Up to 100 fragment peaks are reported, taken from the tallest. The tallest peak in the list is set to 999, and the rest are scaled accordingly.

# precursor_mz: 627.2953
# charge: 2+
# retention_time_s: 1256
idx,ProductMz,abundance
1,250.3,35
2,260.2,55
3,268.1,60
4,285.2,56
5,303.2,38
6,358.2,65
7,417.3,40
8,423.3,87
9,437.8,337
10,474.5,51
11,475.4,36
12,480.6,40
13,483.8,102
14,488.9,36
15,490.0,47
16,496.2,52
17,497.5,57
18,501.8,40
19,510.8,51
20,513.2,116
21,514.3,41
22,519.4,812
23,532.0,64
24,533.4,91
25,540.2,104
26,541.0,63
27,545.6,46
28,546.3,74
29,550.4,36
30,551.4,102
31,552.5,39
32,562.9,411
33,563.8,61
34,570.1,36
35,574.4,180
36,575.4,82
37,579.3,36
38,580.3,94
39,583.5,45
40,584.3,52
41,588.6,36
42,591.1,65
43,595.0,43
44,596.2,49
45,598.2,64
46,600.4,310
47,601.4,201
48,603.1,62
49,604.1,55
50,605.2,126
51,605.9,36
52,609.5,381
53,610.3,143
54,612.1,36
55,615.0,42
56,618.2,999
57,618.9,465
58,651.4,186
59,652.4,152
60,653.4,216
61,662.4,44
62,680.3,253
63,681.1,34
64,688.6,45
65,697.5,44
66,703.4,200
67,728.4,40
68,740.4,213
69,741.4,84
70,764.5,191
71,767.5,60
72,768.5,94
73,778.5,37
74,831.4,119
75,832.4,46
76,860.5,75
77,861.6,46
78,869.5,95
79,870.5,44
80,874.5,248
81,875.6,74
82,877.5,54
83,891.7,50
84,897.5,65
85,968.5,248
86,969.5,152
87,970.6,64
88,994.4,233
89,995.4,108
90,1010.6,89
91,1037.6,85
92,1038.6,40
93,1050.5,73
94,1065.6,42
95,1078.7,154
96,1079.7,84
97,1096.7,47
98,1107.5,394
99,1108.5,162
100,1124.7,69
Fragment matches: y2 +LK 260.2; y3 +Y 423.3; y4 +Q 551.4; y5 +E 680.3; y6 +H[+57.0215] 874.5; y6^2 437.8; y7 +Y 1037.6; y7^2 519.4; b4 574.4; b5 +E 703.4; b6 +Q 831.4; b7 +Y 994.4; b8 +L 1107.5; y5-H2O 662.4; p-H2O^2 618.2; y4 M+1 552.5; b4 M+1 575.4; y5 M+1 681.1; b6 M+1 832.4; y6 M+1 875.6; b7 M+1 995.4; y7 M+1 1038.6; b8 M+1 1108.5
Sequence: SEYH[+57.0215]EQYLK (confidence 90%)
Modifications: carbamidomethylation on H4
Chemical formula: C56H80N14O19
Calculated mass: 1252.5724 Da
Precursor mass error: +2.9 ppm
Explained intensity: 40%
Protein: 5-methyltetrahydropteroyltriglutamate--homocysteine methyltransferase (metE, A6QE38)
Location: 600-608
Measured neutral mass: 1252.576 Da
Residues whose order the peaks leave open: S1-E2

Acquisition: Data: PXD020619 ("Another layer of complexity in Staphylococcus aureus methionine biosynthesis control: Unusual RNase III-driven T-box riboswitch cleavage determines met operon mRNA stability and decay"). In terms of species, the sample is from Staphylococcus aureus subsp. aureus str. Newman. Recorded for this sample: strain: Newman; material: cells; medium: chemically defined medium without methionine; treatment: methionine addition after methionine deprivation; dose: 10 mM methionine; time: 60 min after methionine addition; method: Orbitrap Elite, label-free. The enzyme used for digestion was trypsin. Dissociation method: CID. Fragment m/z values are accurate only to about 0.5.